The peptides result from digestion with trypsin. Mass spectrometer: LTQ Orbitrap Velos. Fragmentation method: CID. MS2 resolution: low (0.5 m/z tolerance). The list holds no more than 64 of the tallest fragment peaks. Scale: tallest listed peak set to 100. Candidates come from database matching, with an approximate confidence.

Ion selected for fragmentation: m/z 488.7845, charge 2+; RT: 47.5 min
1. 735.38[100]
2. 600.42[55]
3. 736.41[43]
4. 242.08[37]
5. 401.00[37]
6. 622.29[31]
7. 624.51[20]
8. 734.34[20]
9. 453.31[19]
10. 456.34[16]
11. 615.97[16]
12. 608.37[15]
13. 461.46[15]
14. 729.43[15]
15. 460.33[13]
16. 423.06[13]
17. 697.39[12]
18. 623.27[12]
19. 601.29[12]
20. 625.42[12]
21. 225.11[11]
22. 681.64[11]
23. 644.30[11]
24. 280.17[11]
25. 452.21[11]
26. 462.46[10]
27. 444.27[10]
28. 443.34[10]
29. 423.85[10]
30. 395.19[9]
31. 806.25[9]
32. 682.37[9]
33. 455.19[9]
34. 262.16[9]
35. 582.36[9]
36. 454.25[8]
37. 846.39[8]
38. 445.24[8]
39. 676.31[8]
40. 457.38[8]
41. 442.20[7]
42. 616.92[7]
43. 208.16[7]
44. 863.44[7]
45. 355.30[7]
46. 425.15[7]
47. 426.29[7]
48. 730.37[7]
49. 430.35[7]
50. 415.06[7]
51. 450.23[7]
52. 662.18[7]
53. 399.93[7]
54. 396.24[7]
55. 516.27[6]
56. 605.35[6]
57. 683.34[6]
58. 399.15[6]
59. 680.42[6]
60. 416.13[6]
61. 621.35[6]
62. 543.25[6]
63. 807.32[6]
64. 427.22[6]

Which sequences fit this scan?
LQIQVDEK[Label:2H(4)]
How sure: near certain, 99%

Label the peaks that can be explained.
225.11	b2-NH3
242.08	b2
262.16	y2-H2O
280.17	y2
355.30	b3
395.19	y3
582.36	b5
605.35	y5-NH3
622.29	y5
623.27	y5 iso1
680.42	b6-NH3
697.39	b6
735.38	y6
736.41	y6 iso1
846.39	y7-NH3
863.44	y7

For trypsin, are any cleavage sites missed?
No, none.